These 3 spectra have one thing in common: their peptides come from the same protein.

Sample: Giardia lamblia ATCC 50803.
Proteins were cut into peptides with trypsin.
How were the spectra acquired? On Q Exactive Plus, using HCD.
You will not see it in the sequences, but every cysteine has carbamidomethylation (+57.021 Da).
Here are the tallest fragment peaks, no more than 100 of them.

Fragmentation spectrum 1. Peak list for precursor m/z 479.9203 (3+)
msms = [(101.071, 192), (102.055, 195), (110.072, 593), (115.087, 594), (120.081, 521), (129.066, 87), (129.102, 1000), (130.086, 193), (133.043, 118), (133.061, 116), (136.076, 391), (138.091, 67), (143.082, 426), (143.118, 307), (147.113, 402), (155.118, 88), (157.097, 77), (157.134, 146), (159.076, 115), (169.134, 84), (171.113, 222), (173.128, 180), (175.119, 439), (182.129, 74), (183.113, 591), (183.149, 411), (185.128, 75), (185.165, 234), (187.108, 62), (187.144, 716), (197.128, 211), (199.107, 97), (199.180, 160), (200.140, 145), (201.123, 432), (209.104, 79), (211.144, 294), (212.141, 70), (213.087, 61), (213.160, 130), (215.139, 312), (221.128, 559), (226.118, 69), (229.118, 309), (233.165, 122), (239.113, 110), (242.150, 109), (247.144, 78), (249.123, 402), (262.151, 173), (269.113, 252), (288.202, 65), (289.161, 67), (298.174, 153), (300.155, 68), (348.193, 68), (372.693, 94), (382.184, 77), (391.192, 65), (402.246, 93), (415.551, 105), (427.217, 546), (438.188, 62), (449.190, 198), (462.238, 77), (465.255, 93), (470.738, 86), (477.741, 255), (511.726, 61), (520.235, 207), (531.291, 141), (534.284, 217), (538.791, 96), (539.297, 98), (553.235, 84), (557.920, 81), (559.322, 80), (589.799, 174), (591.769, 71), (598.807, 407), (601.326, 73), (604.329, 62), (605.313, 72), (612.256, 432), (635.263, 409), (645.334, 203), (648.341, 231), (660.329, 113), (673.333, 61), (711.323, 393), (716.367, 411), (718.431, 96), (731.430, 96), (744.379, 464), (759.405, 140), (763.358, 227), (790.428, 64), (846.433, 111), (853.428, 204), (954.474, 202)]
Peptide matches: {"AAVEITHANELNR": 0.99}
Peak annotations: y1 = 175.119, y2 = 289.161, y3 = 402.246, y4 = 531.291, y5 = 645.334, y6 = 716.367, y7 = 853.428, y7^2 = 427.217, y8 = 954.474, y8^2 = 477.741, y9^2 = 534.284, y10^2 = 598.807, y11^2 = 648.341, b2 = 143.082, b3 = 242.150, y10-H2O^2 = 589.799, a2 = 115.087, internal-AVE = 300.155, imm. E = 102.055, imm. H = 110.072

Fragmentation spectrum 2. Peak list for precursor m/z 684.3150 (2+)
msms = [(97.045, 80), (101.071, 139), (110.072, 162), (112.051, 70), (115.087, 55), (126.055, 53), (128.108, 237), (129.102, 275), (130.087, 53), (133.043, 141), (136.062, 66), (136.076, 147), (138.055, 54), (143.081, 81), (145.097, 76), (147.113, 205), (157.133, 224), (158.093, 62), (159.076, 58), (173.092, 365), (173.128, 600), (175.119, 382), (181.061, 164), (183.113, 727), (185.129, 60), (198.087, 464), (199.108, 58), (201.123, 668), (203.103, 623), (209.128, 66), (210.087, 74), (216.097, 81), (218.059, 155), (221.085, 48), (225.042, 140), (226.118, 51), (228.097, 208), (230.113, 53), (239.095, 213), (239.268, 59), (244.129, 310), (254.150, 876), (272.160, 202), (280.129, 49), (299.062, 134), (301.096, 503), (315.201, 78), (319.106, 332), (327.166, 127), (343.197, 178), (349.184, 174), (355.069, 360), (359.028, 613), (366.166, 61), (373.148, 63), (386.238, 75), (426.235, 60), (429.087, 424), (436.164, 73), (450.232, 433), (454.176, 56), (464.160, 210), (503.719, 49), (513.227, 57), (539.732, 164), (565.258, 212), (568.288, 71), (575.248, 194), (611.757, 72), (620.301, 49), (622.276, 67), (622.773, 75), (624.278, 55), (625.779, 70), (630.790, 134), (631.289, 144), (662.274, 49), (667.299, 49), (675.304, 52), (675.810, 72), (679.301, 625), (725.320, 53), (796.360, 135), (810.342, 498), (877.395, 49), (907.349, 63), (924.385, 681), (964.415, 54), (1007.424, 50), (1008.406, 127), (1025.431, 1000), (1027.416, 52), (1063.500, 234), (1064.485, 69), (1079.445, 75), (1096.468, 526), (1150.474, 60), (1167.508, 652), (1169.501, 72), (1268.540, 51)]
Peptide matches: {"VTAATNMNDTSSR": 0.99}
Peak annotations: y1 = 175.119, y3 = 349.184, y4 = 450.232, y5 = 565.258, y6 = 679.301, y7 = 810.342, y8 = 924.385, y9 = 1025.431, y10 = 1096.468, y11 = 1167.508, b2 = 201.123, b3 = 272.160, b4 = 343.197, y1-NH3 = 158.093, y6-NH3 = 662.274, y9-H2O = 1007.424, y9-NH3 = 1008.406, y10-NH3 = 1079.445, y10-H2O^2 = 539.732, y11-NH3 = 1150.474, y11-H2O^2 = 575.248, y12-H2O^2 = 625.779, b2-H2O = 183.113, b3-H2O = 254.150, b5-H2O = 426.235, a2 = 173.128, a4 = 315.201, prec-H2O^2 = 675.304, internal-AA-CO = 115.087, internal-AA = 143.081, internal-TA-CO = 145.097, internal-TA = 173.092, internal-TN-H2O = 198.087, internal-TN = 216.097, internal-TAA-H2O = 226.118, internal-TAA = 244.129, prec-H2O^2 13C = 675.810

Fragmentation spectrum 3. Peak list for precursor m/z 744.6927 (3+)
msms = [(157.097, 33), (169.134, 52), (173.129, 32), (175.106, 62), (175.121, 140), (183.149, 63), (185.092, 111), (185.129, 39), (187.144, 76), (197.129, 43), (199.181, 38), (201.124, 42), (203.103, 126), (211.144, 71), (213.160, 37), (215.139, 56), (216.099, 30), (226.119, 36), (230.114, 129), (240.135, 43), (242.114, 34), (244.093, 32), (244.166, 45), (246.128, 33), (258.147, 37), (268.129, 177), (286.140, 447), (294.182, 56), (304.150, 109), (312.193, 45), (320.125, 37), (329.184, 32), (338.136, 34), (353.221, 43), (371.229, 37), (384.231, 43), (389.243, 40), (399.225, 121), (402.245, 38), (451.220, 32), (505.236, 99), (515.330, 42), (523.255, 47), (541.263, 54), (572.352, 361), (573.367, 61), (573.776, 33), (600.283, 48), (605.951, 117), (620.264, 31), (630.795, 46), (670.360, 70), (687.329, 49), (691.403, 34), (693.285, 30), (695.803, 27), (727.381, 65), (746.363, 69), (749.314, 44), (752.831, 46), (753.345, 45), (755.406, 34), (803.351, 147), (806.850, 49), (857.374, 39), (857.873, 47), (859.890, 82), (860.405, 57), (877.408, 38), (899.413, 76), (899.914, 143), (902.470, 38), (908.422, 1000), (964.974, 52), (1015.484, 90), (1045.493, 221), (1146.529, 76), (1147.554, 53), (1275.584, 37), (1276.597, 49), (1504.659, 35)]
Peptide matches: {"TTTLPLTNDETPAKEDSAGDR": 0.99}
Peak annotations: y1 = 175.121, y5 = 505.236, y6 = 620.264, y7 = 749.314, y8 = 877.408, y10 = 1045.493, y10^2 = 523.255, y11 = 1146.529, y11^2 = 573.776, y12 = 1275.584, y13^2 = 695.803, y14 = 1504.659, y14^2 = 752.831, y15^2 = 803.351, y16^2 = 859.890, y17^2 = 908.422, y18^2 = 964.974, y19^2 = 1015.484, b2 = 203.103, b3 = 304.150, y17-NH3^2 = 899.914, b2-H2O = 185.092, b3-H2O = 286.140, b4-H2O = 399.225, b17-NH3^2 = 899.413, a2 = 175.106, internal-LP-CO = 183.149, internal-TL-CO = 187.144, internal-TL-H2O = 197.129, internal-LP = 211.144, internal-TL = 215.139, internal-TN = 216.099, internal-KE-H2O = 240.135, internal-AGD = 244.093, internal-KE = 258.147, internal-TLP-H2O = 294.182, internal-TLP = 312.193, internal-LTN = 329.184, internal-PLTND = 541.263, y12 13C = 1276.597

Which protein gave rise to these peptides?
Kinesin-like protein (GL50803_0013825, A8BUN4, Giardia intestinalis).

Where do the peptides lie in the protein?
VTAATNMNDTSSR (246-258), TTTLPLTNDETPAKEDSAGDR (454-474), AAVEITHANELNR (484-496).

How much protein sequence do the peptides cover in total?
Of the 979 residues in the protein, the peptides cover 47, or 5%.